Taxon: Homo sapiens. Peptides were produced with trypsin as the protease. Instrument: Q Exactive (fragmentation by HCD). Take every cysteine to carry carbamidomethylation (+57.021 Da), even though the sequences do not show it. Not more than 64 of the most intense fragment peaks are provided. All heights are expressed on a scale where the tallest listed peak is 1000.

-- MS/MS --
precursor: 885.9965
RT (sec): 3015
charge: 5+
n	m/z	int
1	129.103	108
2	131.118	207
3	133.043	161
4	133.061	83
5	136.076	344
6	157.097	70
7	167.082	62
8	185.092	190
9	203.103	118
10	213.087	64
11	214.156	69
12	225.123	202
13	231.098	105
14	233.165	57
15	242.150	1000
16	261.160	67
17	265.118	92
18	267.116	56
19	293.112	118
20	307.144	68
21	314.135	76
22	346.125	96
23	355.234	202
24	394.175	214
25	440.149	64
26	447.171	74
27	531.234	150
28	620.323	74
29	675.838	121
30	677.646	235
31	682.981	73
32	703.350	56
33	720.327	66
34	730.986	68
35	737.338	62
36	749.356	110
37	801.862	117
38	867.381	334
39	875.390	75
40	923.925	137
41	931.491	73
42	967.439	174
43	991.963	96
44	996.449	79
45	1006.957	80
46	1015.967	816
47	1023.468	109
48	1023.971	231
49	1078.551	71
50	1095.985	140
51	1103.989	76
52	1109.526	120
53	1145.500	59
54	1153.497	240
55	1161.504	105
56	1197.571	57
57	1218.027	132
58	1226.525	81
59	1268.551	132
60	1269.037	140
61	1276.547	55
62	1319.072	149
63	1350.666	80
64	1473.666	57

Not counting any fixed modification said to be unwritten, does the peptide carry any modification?
Yes, this peptide carries oxidation on M13 and deamidation on Q26.

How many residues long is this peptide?
Residue count: 36.

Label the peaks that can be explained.
mz,ion
242.150,b2
1015.967,y16^2
136.076,immonium Y
867.381,y13^2
1153.497,y18^2
677.646,y16^3
394.175,y3
225.123,b2-17
355.234,b3
185.092,internal PS
967.439,y15^2
133.043,immonium C(cam)
531.234,y4
1319.072,y21^2
1095.985,y17^2
923.925,y14^2
1218.027,y19^2
1268.551,y20^2
675.838,b12^2
203.103,internal TT
293.112,internal YE
801.862,y12^2
749.356,b13^2
129.103,y1-18
231.098,internal ET
346.125,internal TED
265.118,internal YE-28
1006.957,y16-18^2
1350.666,b12
996.449,b17^2
447.171,internal TTED
931.491,b8
1078.551,b9
157.097,internal PS-28
214.156,a2
730.986,y17^3
307.144,y2
261.160,internal IF
213.087,internal ET-18
440.149,internal M(ox)YE
167.082,internal PS-18
737.338,y11^2
1473.666,y11
233.165,internal IF-28
1197.571,y9

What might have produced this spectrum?
IQIFEKGDFSGQM(ox)YETTEDCPSIMEQ(deam)FHMREIHSCK
Assignment confidence: very likely

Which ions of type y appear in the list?
y2, y3, y4, y9, y11, y12, y13, y14, y15, y16, y17, y18, y19, y20 and y21.

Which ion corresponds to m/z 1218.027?
It is y19^2 at m/z 1218.027: the last 19 residues (EDCPSIMEQFHMREIHSCK), charge 2+.

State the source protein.
Gamma-crystallin S (CRYGS, P22914), residues 96 to 131.